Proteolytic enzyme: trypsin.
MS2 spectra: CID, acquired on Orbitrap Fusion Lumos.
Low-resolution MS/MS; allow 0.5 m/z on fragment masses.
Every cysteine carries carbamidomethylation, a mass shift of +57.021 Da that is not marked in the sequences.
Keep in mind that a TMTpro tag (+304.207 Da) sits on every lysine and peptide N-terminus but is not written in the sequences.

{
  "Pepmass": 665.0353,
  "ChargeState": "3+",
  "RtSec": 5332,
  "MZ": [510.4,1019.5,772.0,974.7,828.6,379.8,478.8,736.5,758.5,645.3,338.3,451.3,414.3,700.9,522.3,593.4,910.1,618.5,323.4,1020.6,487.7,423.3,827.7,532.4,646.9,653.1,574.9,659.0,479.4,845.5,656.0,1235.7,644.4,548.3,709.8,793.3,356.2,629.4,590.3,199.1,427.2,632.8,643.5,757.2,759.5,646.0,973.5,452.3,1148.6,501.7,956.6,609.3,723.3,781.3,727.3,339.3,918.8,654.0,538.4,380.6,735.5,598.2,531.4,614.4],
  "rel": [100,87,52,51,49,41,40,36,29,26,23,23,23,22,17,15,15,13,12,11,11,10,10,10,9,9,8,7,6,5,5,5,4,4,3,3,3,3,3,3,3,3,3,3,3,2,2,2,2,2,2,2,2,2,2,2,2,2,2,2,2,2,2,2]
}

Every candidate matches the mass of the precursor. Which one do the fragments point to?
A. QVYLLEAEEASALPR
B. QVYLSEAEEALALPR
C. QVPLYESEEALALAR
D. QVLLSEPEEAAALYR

Result: D, QVLLSEPEEAAALYR. Matches (b and y ions) = 4 for A, 3 for B, 4 for C and 17 for D.

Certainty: confident, 99%
Fragment matches:
b3++ 323.4
y2+ 338.3
b4++ 379.8
b5++ 423.3
y3+ 451.3
y3+ M+1 452.3
b6++ 487.7
y9++ 510.4
y4+ 522.3
b2+ 532.4
y10++ 574.9
y5+ 593.4
y11-H2O++ 609.3
y11++ 618.5
b3+ 645.3
b10++ 700.9
b11++ 736.5
b4+ 758.5
b4+ M+1 759.5
b12++ 772.0
y7+ 793.3
b13++ 828.6
b5+ 845.5
b14++ 910.1
b6-H2O+ 956.6
b6+ 974.7
y9+ 1019.5
y9+ M+1 1020.6
y10+ 1148.6
y11+ 1235.7